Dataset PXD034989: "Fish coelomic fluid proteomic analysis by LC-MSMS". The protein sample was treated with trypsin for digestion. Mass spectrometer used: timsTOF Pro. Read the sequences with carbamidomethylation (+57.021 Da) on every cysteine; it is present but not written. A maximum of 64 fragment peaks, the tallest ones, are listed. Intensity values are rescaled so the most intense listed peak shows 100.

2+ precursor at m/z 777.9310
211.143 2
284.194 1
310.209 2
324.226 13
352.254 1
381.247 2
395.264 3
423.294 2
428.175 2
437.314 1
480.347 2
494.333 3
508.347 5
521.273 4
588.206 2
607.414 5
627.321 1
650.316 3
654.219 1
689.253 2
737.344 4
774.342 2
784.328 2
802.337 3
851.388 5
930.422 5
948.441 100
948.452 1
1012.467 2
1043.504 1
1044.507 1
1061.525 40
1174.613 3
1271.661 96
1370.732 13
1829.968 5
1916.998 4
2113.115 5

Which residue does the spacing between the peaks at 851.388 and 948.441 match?
The spacing comes out at 97.053. That corresponds to proline (P), residue mass 97.053.

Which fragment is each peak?
int(PI) (211.143) | b3 (284.194) | int(VPI) (310.209) | int(PIL) (324.226) | b4 (381.247) | int(VPIL) (423.294) | int(PNSE) (428.175) | b5 (494.333) | y4 (521.273) | int(PNSEC) (588.206) | b6 (607.414) | y11-H2O^2 (627.321) | y5 (650.316) | int(PNSECT) (689.253) | y6 (737.344) | y7 (851.388) | y8-H2O (930.422) | y8 (948.441) | y9-H2O (1043.504) | y9-NH3 (1044.507) | y9 (1061.525) | y10 (1174.613) | y11 (1271.661) | y12 (1370.732)

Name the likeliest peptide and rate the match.
LAVPILPNSECTLK
How sure: 0.99

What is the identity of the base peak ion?
Identity of m/z 948.441: y8 - the last 8 residues (PNSECTLK), charge 1+.

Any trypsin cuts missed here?
No, none.

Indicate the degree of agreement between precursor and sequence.
Calculation gives m/z 777.9316, hence an error of -0.8 ppm.

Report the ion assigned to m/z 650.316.
Peak m/z 650.316 -> y5: the last 5 residues (ECTLK), charge 1+.